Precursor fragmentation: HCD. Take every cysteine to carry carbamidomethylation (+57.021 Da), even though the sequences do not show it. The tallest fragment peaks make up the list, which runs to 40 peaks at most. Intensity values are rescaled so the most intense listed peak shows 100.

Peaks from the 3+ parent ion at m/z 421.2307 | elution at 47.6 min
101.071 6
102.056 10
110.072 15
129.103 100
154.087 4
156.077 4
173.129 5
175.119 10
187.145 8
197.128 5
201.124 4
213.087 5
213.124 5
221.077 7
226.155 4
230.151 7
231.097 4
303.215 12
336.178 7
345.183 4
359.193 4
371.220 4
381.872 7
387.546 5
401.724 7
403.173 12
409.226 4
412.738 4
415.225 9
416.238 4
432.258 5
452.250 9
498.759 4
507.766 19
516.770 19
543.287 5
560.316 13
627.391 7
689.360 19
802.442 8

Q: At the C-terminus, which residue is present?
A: Arginine, i.e. R.

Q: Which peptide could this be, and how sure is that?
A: TKETIEQEKR, 0.99

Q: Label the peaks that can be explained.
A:
* 516.77 = y8^2
* 689.36 = y5
* 507.77 = y8-18^2
* 560.32 = y4
* 303.22 = y2
* 175.12 = y1
* 102.06 = imm E
* 415.23 = parent-18^3
* 452.25 = y7^2
* 802.44 = y6
* 336.18 = y5-18^2
* 401.72 = y6^2
* 230.15 = b2
* 101.07 = imm Q
* 213.09 = int(ET-18)
* 213.12 = b2-17
* 387.55 = y9^3
* 432.26 = y3
* 543.29 = y4-17
* 345.18 = y5^2
* 231.10 = int(ET)
* 359.19 = b3